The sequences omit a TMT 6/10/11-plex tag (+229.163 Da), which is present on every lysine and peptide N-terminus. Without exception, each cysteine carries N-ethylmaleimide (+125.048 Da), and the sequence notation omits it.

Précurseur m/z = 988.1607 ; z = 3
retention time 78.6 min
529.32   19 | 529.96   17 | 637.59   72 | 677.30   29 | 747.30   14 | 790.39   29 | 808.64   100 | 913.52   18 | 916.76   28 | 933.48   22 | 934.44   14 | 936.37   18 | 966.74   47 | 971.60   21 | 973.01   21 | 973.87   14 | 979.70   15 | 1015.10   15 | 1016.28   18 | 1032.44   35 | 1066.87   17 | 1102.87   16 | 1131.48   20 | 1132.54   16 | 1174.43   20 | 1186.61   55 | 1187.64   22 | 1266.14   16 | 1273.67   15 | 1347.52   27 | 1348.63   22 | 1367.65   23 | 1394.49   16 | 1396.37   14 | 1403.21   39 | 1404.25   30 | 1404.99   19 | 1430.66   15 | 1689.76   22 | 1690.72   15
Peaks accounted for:
m/z 529.32: y6^2+
m/z 1186.61: y7
m/z 1273.67: y8
m/z 637.59: y8^2+
m/z 808.64: y11^2+
m/z 916.76: y13^2+
m/z 677.30: y15^3+
m/z 1174.43: y18^2+
m/z 747.30: b5
m/z 933.48: b7
m/z 1032.44: b8
m/z 1131.48: b9
m/z 1347.52: b11
m/z 1689.76: b14
m/z 1394.49: b21^2+
m/z 934.44: b7 isotope
m/z 1132.54: b9 isotope
m/z 1187.64: y7 isotope
m/z 1348.63: b11 isotope
m/z 1690.72: b14 isotope
Putative IDs: {"GESLMGEVVTDLNDSECPEAKR": "very likely"}
Modified residues: only the fixed ones | Molecular formula: C118[13C]8H206N30[15N]2O45S2 | Explained intensity: 58% | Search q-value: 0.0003 | From protein: Neurogenic locus notch homolog protein 3 (Notch3, Q61982) | Protein positions: 1711-1732 | Precursor neutral mass: 2961.460 Da | Order not fixed by the main ion series: G1-L4, G6-E7, T10-D11, L12-D14, C17-K21

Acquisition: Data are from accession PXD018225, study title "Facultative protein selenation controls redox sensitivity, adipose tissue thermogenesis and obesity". The analysed material came from Mus musculus. For digestion, trypsin was used. For these measurements the instrument was LTQ Orbitrap Velos and fragmentation was done by CID. The fragment scans are low resolution (about ±0.5 m/z).